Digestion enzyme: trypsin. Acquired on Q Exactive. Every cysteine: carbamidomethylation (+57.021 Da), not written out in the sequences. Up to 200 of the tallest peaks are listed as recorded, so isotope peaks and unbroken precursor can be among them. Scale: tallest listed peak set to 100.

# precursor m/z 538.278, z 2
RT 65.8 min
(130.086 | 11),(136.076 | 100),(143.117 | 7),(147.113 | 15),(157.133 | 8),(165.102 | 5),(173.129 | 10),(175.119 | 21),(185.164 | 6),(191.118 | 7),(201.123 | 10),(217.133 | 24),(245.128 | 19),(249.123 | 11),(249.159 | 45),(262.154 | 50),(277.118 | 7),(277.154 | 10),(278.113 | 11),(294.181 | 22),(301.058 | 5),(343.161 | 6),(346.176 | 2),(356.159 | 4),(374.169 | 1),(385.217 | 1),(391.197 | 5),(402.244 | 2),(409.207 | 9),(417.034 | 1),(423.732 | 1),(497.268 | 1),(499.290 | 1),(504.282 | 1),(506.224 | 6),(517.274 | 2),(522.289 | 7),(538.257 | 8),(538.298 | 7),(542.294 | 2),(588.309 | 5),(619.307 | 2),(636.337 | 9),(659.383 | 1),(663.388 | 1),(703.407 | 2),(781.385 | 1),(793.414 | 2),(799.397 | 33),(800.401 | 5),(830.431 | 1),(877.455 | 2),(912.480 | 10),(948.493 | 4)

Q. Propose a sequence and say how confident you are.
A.
  YLYNLDFK [99%]

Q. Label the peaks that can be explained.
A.
- y1-17, 130.086
- imm(Y), 136.076
- y1, 147.113
- a2, 249.159
- b2, 277.154
- int. YN, 278.113
- y2, 294.181
- int. NLD, 343.161
- y3-18, 391.197
- y3, 409.207
- y4-18, 504.282
- int. YNLD, 506.224
- y4, 522.289
- y5-17, 619.307
- y5, 636.337
- y6-18, 781.385
- y6, 799.397
- y6 M+1, 800.401
- y7, 912.480

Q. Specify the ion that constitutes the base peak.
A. m/z 136.076 corresponds to imm(Y), i.e. the immonium ion of tyrosine.

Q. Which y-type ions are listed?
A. y1, y2, y3, y4, y5, y6 and y7.